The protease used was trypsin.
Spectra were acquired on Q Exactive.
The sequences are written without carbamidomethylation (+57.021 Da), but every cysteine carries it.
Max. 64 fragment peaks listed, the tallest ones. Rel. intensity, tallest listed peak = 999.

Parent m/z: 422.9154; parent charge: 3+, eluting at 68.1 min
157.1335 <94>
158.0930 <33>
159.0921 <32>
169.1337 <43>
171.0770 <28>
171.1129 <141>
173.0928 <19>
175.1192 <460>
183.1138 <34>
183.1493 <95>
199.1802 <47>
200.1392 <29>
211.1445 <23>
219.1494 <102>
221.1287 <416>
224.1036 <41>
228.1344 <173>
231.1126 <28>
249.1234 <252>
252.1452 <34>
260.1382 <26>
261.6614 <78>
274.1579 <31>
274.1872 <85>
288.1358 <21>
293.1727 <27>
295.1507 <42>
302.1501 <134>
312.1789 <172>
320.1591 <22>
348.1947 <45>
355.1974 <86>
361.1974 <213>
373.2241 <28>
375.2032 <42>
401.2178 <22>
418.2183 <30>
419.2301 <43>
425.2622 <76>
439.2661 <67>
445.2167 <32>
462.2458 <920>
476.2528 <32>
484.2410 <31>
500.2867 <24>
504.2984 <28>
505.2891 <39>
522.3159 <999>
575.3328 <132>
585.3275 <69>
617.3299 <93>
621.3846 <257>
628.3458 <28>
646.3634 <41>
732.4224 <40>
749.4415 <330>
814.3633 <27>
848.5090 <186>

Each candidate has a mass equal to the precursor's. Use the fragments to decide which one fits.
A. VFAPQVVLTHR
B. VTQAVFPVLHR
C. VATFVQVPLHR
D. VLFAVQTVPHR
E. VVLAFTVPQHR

C
Match counts for b and y ions: 2 for A, 5 for B, 11 for C, 2 for D and 2 for E.

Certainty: very high, 99%
Peak assignments:
- y1-17, 158.0930
- b2, 171.1129
- int(AT), 173.0928
- y1, 175.1192
- int(PL-28), 183.1493
- int(VQ-28), 200.1392
- int(PL), 211.1445
- int(TF-28), 221.1287
- int(VQ), 228.1344
- int(TF-18), 231.1126
- int(TF), 249.1234
- y4(2+), 261.6614
- y2-17, 295.1507
- int(ATF-18), 302.1501
- y2, 312.1789
- int(ATF), 320.1591
- int(TFV), 348.1947
- int(FVQ), 375.2032
- b4-18, 401.2178
- b4, 419.2301
- y3, 425.2622
- int(TFVQ), 476.2528
- b5-18, 500.2867
- y4-17, 505.2891
- y4, 522.3159
- y10-18(2+), 575.3328
- y5, 621.3846
- b6-18, 628.3458
- b6, 646.3634
- y6-17, 732.4224
- y6, 749.4415
- y7, 848.5090